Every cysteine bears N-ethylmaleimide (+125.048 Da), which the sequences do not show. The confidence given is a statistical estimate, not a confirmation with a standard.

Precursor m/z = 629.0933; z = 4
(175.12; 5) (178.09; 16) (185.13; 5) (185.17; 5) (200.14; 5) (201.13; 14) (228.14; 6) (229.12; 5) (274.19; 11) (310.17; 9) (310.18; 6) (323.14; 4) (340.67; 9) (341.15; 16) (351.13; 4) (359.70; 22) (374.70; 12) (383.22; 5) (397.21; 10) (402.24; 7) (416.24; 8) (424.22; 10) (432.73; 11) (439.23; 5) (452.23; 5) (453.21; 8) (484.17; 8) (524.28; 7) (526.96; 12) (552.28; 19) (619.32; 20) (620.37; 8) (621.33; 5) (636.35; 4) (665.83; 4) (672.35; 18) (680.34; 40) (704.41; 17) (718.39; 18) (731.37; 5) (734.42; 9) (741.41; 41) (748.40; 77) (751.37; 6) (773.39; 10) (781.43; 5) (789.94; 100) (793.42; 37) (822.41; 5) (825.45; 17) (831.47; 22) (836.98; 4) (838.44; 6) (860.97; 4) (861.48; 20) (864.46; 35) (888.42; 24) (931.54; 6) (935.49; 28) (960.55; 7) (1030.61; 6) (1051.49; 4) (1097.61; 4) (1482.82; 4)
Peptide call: DLSHVQLAAPPLSSHVIPVQNYK
Match confidence: 99%
Mods: none; Chemical formula: C114H181N31O33; Mass error: +0.1 ppm; Intensity explained: 65%; Order not fixed by the main ion series: D1-L2, S3-H4, P11-L12, P18-Q20, N21-K23
Assigned peaks:
y14²⁺	789.94
y6	748.40
y13²⁺	741.41
b6	680.34
b7	793.42
b8	864.46
b9	935.49
internal-PPLSSH	619.32
y7	861.48
b5	552.28
y15²⁺	825.45
a2	201.13
y14³⁺	526.96
y6²⁺	374.70
b8²⁺	432.73
b7²⁺	397.21
y3	424.22
b6²⁺	340.67
b4	453.21
y8	960.55
a5	524.28
internal-LA	185.13
y14-NH3²⁺	781.43
internal-SHVQ	452.23
internal-PVQN	439.23
b2	229.12
y6-NH3	731.37
y16²⁺	860.97
y11²⁺	636.35
y9	1097.61

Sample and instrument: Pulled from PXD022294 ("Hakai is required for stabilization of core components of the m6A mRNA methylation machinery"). The sample is from Drosophila melanogaster. Conditions of this sample: strain: S2R+; material: cells; genotype: control knockdown (lacZ dsRNA). Proteolytic enzyme: trypsin. Spectra were acquired by HCD fragmentation; the instrument was Q Exactive Plus.